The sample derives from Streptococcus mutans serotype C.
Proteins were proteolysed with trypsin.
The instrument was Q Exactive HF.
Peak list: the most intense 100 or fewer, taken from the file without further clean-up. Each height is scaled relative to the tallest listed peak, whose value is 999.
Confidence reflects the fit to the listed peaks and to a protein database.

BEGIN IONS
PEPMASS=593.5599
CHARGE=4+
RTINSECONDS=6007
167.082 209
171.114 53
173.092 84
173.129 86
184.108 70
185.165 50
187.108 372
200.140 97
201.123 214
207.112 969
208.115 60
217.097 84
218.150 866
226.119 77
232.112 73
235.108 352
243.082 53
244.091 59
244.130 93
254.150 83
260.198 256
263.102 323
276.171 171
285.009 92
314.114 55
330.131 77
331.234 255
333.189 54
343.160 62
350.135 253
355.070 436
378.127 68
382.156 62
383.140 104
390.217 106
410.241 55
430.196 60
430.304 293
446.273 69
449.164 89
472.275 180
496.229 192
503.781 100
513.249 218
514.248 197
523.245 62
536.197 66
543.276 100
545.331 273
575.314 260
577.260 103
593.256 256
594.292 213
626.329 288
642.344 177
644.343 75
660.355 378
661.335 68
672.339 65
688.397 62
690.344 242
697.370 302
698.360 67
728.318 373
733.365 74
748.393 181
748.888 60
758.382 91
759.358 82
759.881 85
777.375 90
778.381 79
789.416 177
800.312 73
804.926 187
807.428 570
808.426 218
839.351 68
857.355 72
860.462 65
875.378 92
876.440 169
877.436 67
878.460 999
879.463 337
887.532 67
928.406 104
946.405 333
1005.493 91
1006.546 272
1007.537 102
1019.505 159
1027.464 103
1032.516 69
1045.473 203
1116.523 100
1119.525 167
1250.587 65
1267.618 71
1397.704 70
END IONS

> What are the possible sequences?
VSFDADKLVENFKAFN(+0.98)DVIAK
Match confidence: confident

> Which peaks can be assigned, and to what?
218.150	y2
331.234	y3
430.304	y4
545.331	y5
660.355	y6
807.428	y7
878.460	y8
1006.546	y9
503.781	y9 2+
748.393	y13 2+
804.926	y14 2+
187.108	b2
876.440	b8
200.140	y2-H2O
201.123	y2-NH3
642.344	y6-H2O
789.416	y7-H2O
860.462	y8-H2O
690.344	y12-NH3 2+
330.131	internal-N(+0.98)DV
343.160	internal-VEN
350.135	internal-SFD
378.127	internal-FN(+0.98)D
430.196	internal-DADK
449.164	internal-FDAD
748.888	y13 2+ isotope
808.426	y7 isotope
877.436	b8 isotope
879.463	y8 isotope

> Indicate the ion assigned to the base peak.
For m/z 878.460, the assignment is y8: the last 8 residues (AFNDVIAK), charge 1+.